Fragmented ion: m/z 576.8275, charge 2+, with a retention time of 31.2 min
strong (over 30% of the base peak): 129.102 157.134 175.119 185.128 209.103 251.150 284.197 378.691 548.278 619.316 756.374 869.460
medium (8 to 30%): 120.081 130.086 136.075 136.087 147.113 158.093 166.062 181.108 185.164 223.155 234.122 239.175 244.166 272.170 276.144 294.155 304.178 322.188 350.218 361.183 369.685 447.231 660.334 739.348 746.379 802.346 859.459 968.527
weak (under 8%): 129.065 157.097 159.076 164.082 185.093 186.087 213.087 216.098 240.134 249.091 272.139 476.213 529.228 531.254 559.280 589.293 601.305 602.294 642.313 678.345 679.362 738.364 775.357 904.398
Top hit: ALVLHATGTNR - very high
Modified residues: none; Cleavages seen: 7 of 10; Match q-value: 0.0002
Fragment matches: 175.119 -> y1, 447.231 -> y4, 548.278 -> y5, 619.316 -> y6, 756.374 -> y7, 378.691 -> y7++, 869.460 -> y8, 968.527 -> y9, 185.128 -> b2, 284.197 -> b3, 158.093 -> y1-NH3, 531.254 -> y5-NH3, 601.305 -> y6-H2O, 602.294 -> y6-NH3, 738.364 -> y7-H2O, 739.348 -> y7-NH3, 369.685 -> y7-H2O++, 157.134 -> a2, 159.076 -> int TG, 181.108 -> int HA-CO, 209.103 -> int HA, 216.098 -> int TN, 223.155 -> int LH-CO, 251.150 -> int LH, 322.188 -> int LHA, 350.218 -> int VLH

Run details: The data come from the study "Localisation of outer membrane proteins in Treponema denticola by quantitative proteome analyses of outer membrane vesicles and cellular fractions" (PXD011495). The origin of the sample is Treponema denticola ATCC 35405. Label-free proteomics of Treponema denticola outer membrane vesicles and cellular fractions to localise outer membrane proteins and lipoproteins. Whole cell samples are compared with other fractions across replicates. Conditions of this sample: strain: ATCC 35405. The digestion used trypsin. Data were collected on Q Exactive.